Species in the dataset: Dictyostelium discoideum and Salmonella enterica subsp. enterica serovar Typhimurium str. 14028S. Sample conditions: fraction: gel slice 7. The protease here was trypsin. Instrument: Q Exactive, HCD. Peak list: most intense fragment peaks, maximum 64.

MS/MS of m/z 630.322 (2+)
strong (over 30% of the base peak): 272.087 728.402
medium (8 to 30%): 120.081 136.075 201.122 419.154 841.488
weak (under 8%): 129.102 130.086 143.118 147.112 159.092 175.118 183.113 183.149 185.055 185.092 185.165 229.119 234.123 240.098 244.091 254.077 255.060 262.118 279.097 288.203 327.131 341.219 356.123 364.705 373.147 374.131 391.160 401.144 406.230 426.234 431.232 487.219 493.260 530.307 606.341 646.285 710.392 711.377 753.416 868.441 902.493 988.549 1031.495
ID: [Acetyl]-DNFIPTVQQR
Confidence in the match: 75%
Lower-ranked matches: something else (confidence 25%)
Measured neutral mass: 1258.629 Da
What each peak is: Imm-F 120.081, y1 175.118, int. TV-H2O 183.113, int. TV 201.122, int. NF-CO 234.123, a2 244.091, b2-H2O 254.077, b2-NH3 255.060, int. NF 262.118, b2 272.087, y6++ 364.705, a3 391.160, b3-H2O 401.144, b3 419.154, int. PTVQ 426.234, y3 431.232, y4 530.307, y6-H2O 710.392, y6-NH3 711.377, y6 728.402, y7 841.488, y8 988.549